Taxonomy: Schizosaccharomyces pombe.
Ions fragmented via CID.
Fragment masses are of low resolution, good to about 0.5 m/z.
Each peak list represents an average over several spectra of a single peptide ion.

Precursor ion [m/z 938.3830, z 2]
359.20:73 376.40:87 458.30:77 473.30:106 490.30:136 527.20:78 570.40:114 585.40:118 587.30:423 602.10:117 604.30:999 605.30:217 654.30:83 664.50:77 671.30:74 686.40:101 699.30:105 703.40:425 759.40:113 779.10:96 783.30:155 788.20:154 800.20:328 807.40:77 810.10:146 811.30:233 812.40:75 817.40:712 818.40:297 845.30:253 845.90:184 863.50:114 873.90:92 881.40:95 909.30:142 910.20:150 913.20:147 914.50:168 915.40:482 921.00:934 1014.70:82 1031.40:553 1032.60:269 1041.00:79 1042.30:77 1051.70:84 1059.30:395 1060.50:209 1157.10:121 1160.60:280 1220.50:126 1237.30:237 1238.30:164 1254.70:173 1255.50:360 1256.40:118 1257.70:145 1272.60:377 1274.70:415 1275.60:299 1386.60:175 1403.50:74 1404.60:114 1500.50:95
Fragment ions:
490.30 → y4
604.30 → y5
703.40 → y6
817.40 → y7
1031.40 → y9
1160.60 → y10
1274.70 → y11
1403.50 → y12
759.40 → y13²⁺
910.20 → y16²⁺
473.30 → b5
602.10 → b6
845.30 → b8
1059.30 → b10
1272.60 → b12
1386.60 → b13
1500.50 → b14
587.30 → y5-NH3
686.40 → y6-NH3
915.40 → y8-NH3
699.30 → b7-NH3
1042.30 → b10-NH3
1255.50 → b12-NH3
605.30 → y5 iso1
818.40 → y7 iso1
1032.60 → y9 iso1
1060.50 → b10 iso1
1256.40 → b12-NH3 iso1
1275.60 → y11 iso1
Call: GEDGNENEVDNVNNNDK
How sure: 99%
Matched intensity: 61%; Bonds covered: 11 of 16; Source protein: Transcription elongation factor spt5 (spt5, O13936); Species: Schizosaccharomyces pombe